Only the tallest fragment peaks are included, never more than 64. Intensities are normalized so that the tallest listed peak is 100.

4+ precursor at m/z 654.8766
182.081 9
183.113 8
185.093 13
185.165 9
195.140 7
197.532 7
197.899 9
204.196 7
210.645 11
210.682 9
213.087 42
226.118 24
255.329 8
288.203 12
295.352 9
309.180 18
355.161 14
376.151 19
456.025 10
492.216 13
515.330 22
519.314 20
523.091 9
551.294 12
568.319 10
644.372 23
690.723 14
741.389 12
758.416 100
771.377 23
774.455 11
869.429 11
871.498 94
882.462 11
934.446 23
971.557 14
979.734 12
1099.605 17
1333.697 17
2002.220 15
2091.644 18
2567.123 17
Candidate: RPKHPIKHQGLPQEVLNENLLR
Match confidence: high
Mods: none
Calculated monoisotopic mass: 2615.4772 Da
Protein match: Alpha-S1-casein (CSN1S1, P02662)
Taxon: Bos taurus
Neutral mass: 2615.477 Da
Residues the ladder does not order: R1-H4, P5-Q13, E14-V15, N19-L20, L21-R22
Ions assigned: y_2 at 288.203, int PQE at 355.161, y_4 at 515.330, b_4 at 519.314, y_5 at 644.372, y_6-NH3 at 741.389, y_6 at 758.416, y_7 at 871.498, y_9 at 1099.605

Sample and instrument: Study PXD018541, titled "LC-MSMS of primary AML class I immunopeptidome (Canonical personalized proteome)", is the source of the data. Taxon: Homo sapiens. Sample details: material: leukemic blasts; clinical group: acute myeloid leukemia; extract: MHC class I peptides. Digestion: none; peptides measured without protease treatment. The peptides were measured on Q Exactive HF.